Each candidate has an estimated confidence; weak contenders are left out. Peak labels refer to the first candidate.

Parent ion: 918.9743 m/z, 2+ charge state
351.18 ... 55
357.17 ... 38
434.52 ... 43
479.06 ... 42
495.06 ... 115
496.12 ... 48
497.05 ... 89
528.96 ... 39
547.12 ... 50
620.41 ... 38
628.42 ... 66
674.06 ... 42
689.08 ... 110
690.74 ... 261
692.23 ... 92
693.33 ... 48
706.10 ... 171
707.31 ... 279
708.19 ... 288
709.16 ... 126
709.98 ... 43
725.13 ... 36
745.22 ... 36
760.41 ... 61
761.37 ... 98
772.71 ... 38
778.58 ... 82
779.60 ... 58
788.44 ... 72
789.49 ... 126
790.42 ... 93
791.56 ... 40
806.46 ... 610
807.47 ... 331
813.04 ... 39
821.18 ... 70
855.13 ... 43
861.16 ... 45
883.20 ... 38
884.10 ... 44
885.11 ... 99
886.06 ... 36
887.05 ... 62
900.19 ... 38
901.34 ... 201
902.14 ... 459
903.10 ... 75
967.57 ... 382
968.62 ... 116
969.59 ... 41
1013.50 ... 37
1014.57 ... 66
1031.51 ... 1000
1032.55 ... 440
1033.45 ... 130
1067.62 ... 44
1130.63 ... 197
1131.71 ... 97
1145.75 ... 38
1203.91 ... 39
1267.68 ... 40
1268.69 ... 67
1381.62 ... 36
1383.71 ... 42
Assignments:
- 357.17: b4
- 692.23: y5
- 693.33: y5 13C
- 707.31: b7
- 789.49: b8-NH3
- 806.46: b8
- 807.47: b8 13C
- 821.18: y6
- 1013.50: y8-H2O
- 1014.57: y8-NH3
- 1031.51: y8
- 1032.55: y8 13C
- 1130.63: y9
- 1131.71: y9 13C
- 1145.75: b11
- 1267.68: y10
- 1381.62: y11
Rank 1: VSGLVNHVPLEQM[+15.9949]QNR, 0.99
Elemental formula: C77H129N25O25S
Monoisotopic mass: 1835.9312 Da
Precursor error: +1.5 ppm
Intensity explained: 45%
Precursor neutral mass: 1835.934 Da
Termini: one end was not made by the enzyme
Order not shown by the fragments: V1-L4, P9-L10, Q12-R16

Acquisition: Species: Homo sapiens. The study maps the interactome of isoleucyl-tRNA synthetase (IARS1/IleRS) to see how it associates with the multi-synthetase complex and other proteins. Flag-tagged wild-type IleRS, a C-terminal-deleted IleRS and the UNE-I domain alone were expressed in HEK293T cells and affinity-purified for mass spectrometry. Recorded for this sample: strain: HEK293T; material: cells; extract: anti-Flag affinity purification eluate, in-gel tryptic digest. Enzyme used for proteolysis: trypsin. Fragmentation: CID; instrument: Orbitrap Fusion Lumos. Expect fragment mass errors of up to 0.5 m/z.